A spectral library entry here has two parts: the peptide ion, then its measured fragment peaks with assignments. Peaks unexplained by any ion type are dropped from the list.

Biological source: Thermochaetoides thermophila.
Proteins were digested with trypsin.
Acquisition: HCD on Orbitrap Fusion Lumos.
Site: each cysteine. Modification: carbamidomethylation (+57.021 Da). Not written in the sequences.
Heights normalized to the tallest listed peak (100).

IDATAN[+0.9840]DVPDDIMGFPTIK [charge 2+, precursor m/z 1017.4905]
(1633.774 | 12) <y15>
(1562.737 | 28) <y14>
(1544.722 | 3) <y14-H2O>
(1447.710 | 8) <y13>
(1332.682 | 16) <y12>
(1233.616 | 100) <y11>
(1215.602 | 4) <y11-H2O>
(1136.558 | 4) <y10>
(1021.537 | 6) <y9>
(906.512 | 10) <y8>
(793.426 | 12) <y7>
(702.295 | 4) <b7>
(684.285 | 5) <b7-H2O>
(662.386 | 16) <y6>
(629.263 | 3) <int PDDIMG>
(605.364 | 7) <y5>
(572.237 | 4) <int PDDIM>
(458.297 | 54) <y4>
(454.229 | 5) <b5-H2O>
(441.198 | 7) <int PDDI>
(440.286 | 7) <y4-H2O>
(403.145 | 3) <int TAN[+0.9840]D>
(401.203 | 6) <b4>
(383.192 | 13) <b4-H2O>
(361.245 | 3) <y3>
(359.156 | 9) <int DATA>
(330.130 | 3) <int N[+0.9840]DV>
(328.114 | 7) <int PDD>
(302.098 | 5) <int AN[+0.9840]D>
(300.155 | 14) <b3>
(288.119 | 7) <int DAT>
(270.108 | 10) <int DAT-H2O>
(260.196 | 4) <y2>
(229.118 | 19) <b2>
(201.123 | 4) <a2>
(199.107 | 3) <int PT>
(181.097 | 3) <int PT-H2O>
Confidence: firm, 99%

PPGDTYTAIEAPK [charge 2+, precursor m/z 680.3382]
(1262.626 | 28) <y12>
(1165.570 | 25) <y11>
(1116.518 | 28) <b11>
(1108.551 | 9) <y10>
(1098.513 | 6) <b11-H2O>
(1088.520 | 13) <a11>
(1045.481 | 30) <b10>
(1027.469 | 5) <b10-H2O>
(993.527 | 16) <y9>
(916.438 | 30) <b9>
(892.478 | 12) <y8>
(888.446 | 6) <a9>
(803.355 | 31) <b8>
(785.349 | 5) <b8-H2O>
(775.359 | 5) <a8>
(729.411 | 12) <y7>
(714.309 | 7) <b7-H2O>
(671.337 | 6) <precursor-H2O++>
(631.815 | 61) <y12++>
(628.366 | 7) <y6>
(622.811 | 5) <y12-H2O++>
(557.327 | 7) <y5>
(534.221 | 6) <int PGDTY>
(468.212 | 6) <b5>
(444.245 | 11) <y4>
(367.160 | 17) <b4>
(315.202 | 29) <y3>
(270.108 | 12) <int PGD>
(244.165 | 100) <y2>
(226.155 | 21) <y2-H2O>
Confidence: good, 90%